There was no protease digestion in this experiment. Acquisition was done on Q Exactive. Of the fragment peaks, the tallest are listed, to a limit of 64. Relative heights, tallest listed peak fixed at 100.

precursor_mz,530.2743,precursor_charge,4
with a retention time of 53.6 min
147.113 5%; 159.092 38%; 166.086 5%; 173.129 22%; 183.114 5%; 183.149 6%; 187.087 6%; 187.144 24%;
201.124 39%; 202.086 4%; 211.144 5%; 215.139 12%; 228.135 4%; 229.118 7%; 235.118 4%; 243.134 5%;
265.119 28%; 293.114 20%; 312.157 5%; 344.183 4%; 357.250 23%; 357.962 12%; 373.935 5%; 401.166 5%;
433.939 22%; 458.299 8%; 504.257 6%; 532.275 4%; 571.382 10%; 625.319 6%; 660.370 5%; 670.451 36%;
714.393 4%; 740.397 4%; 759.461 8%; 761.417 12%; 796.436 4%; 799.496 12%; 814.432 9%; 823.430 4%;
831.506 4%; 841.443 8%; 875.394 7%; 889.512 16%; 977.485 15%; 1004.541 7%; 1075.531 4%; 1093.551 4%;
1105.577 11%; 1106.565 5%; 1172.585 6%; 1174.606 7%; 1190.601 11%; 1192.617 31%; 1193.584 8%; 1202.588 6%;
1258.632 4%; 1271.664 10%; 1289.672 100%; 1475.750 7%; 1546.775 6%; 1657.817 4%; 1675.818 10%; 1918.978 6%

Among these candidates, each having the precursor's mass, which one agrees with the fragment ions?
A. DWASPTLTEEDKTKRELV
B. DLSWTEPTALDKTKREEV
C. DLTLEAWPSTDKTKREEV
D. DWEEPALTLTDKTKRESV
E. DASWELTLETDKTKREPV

It's C: DLTLEAWPSTDKTKREEV. The b and y ion matches total 0 for A, 6 for B, 12 for C, 0 for D and 2 for E.

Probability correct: 99%
Interpreted peaks: 532.275 (y_4+), 660.370 (y_5+), 761.417 (y_6+), 889.512 (y_7+), 1004.541 (y_8+), 1105.577 (y_9+), 1192.617 (y_10+), 1289.672 (y_11+), 1475.750 (y_12+), 1546.775 (y_13+), 1675.818 (y_14+), 229.118 (b_2+), 1174.606 (y_10-H2O+), 1271.664 (y_11-H2O+), 1657.817 (y_14-H2O+), 312.157 (b_3-H2O+), 625.319 (b_6-H2O+), 201.124 (a_2+), 187.144 (int(LT-CO)), 215.139 (int(LT)), 243.134 (int(LE)), 344.183 (int(TLE)), 401.166 (int(PSTD)), 159.092 (W immonium)